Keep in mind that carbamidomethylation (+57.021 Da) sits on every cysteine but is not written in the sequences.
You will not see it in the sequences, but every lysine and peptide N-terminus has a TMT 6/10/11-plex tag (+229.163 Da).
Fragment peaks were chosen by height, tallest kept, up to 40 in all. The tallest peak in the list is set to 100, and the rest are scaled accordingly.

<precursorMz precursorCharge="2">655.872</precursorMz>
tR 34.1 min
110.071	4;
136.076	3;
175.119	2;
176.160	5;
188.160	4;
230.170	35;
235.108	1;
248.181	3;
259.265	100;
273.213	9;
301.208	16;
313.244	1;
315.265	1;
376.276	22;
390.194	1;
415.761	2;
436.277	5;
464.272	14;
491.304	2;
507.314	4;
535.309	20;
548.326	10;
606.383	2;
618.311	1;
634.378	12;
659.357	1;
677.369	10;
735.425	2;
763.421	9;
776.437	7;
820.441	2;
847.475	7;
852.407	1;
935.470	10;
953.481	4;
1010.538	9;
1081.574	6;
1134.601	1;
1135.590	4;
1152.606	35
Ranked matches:
1) AYAVEGDK (99%)
Modifications: only the fixed ones
Elemental formula: C53[13C]8H97N11[15N]2O18
Monoisotopic mass: 1309.7284 Da
Share of listed intensity explained: 55%
Cleavages seen: 7 of 7
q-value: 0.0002
Taxon: Bacillus subtilis
Order not shown by the fragments: none
Peak identities: immonium Y at 136.076, cleaved tag at 230.170, internal-YA at 235.108, a1 at 273.213, b1 at 301.208, y1 at 376.276, a2 at 436.277, b2 at 464.272, y2 at 491.304, a3 at 507.314, b3 at 535.309, y3 at 548.326, a4 at 606.383, b4 at 634.378, y4-H2O at 659.357, y4 at 677.369, a5 at 735.425, b5 at 763.421, y5 at 776.437, b6 at 820.441, y6 at 847.475, b7 at 935.470, y7 at 1010.538

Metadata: In terms of species, the sample is from Bacillus subtilis PY79. Recorded for this sample: strain: PY79; material: mature spores; extract: high pH reversed-phase peptide fraction; fraction: 2. The protease here was trypsin. Acquisition was done on Orbitrap Fusion.